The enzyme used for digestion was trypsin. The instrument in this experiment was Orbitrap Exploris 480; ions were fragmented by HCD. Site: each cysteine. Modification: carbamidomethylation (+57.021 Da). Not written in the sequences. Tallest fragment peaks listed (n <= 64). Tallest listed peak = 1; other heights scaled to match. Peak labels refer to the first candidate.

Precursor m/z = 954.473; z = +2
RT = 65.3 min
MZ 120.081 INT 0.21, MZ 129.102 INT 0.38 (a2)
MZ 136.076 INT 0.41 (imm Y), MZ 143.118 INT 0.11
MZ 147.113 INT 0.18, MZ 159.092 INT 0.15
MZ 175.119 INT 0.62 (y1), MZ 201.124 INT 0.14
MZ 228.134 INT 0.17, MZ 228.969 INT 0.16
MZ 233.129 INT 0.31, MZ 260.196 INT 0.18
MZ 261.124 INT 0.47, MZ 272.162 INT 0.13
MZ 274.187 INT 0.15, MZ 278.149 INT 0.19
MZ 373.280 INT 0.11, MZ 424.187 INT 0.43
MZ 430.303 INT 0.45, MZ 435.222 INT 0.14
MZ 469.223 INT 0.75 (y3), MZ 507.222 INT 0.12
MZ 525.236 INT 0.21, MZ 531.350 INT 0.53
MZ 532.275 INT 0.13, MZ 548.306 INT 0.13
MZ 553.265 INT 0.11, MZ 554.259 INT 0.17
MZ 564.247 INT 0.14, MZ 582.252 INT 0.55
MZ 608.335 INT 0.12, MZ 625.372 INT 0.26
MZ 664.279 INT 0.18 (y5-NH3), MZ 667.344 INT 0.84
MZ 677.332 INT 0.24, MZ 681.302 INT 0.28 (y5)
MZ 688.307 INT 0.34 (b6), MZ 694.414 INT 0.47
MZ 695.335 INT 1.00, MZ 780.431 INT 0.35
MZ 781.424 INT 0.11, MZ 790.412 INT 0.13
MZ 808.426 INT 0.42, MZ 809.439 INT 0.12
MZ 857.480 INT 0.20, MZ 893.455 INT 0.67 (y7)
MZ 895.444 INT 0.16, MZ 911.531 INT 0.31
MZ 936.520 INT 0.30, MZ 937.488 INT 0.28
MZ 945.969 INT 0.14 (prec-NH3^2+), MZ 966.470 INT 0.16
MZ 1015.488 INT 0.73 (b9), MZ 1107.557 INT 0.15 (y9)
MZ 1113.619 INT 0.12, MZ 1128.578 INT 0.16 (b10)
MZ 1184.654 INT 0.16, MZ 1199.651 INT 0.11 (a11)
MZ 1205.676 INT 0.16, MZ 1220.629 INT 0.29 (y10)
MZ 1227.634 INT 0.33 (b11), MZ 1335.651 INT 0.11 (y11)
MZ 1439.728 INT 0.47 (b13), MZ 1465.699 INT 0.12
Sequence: GVMREDIVDLVPDYMR
Match probability: 99%
Modified residues: none
Calculated mass: 1906.9281 Da
Explained intensity: 34%
Neutral mass: 1906.931 Da
Order taken from the database: G1-E5, V8-D9, P12-D13, Y14-M15